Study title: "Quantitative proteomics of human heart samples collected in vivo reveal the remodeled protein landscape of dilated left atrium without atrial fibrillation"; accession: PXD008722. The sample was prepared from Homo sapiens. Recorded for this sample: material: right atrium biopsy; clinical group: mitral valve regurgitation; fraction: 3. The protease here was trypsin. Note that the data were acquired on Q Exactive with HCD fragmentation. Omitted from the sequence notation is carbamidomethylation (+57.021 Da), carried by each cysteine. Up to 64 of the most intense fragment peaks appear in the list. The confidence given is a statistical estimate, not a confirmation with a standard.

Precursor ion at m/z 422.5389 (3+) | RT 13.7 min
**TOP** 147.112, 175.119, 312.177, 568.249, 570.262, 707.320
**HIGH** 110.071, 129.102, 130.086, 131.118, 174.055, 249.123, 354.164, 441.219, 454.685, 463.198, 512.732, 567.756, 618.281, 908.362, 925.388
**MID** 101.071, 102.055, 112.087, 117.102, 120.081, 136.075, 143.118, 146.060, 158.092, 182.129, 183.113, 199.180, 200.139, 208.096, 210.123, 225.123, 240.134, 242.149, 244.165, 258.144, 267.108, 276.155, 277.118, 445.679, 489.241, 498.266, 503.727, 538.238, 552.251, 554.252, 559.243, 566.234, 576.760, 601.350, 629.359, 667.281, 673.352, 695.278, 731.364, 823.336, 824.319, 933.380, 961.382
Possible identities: {"IQVW(+31.99)HEEHR": "90%"}
Mods: dioxidation on W4
Calculated mass: 1264.5949 Da
Share of listed intensity explained: 56%
Protein: Moesin (MSN, P26038)
Location: 172-180
Organism: Homo sapiens
Residues the ladder does not order: none
Fragment matches: 568.25: y8-17^2+, 175.12: y1, 570.26: y4, 707.32: y5, 312.18: y2, 567.76: y8-18^2+, 110.07: imm H, 354.16: y5^2+, 512.73: y7^2+, 441.22: y3, 454.69: y6-17^2+, 925.39: y6, 908.36: y6-17, 463.20: y6^2+, 277.12: y4-17^2+, 242.15: b2, 576.76: y8^2+, 225.12: b2-17, 112.09: imm R-17, 552.25: y4-18, 158.09: y1-17, 101.07: imm Q, 503.73: y7-18^2+, 102.06: imm E, 267.11: internal-HE